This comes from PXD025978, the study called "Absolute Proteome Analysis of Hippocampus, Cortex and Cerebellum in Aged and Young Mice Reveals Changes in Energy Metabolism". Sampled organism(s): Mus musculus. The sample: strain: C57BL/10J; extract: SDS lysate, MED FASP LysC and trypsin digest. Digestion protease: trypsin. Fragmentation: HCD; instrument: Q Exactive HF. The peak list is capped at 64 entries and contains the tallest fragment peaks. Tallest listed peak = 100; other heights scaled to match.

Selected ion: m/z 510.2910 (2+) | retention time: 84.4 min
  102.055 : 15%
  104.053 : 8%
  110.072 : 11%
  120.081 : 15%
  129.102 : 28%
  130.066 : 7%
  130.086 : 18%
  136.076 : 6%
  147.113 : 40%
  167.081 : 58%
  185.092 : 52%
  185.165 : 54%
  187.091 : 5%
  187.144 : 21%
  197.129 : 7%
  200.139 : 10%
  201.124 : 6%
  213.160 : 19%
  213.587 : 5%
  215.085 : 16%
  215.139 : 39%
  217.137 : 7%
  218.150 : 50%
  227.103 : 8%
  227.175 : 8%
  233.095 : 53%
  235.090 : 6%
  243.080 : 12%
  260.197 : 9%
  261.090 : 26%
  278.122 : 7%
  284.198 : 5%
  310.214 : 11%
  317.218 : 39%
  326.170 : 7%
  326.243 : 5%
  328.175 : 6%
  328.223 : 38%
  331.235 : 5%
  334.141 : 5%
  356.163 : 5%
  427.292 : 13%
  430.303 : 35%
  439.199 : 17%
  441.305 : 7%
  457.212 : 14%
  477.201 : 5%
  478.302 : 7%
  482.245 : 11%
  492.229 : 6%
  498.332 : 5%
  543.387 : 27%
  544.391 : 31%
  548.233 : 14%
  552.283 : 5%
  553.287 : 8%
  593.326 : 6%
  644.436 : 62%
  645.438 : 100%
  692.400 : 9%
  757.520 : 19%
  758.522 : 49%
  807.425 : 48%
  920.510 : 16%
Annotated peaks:
- y1, 147.113
- y2, 260.197
- y3, 331.235
- y4, 478.302
- y5, 593.326
- y6, 692.400
- y7, 807.425
- y8, 920.510
- b2, 213.160
- y1-H2O, 129.102
- y1-NH3, 130.086
- a2, 185.165
- imm(F), 120.081
Interpretation: VLDVDFAIK - 99%
Chemical formula: C48H78N10O14 | Calculated mass: 1018.5699 Da | Intensity explained: 22% | Organism: Mus musculus | Neutral mass: 1018.567 Da | Residues whose order the peaks leave open: none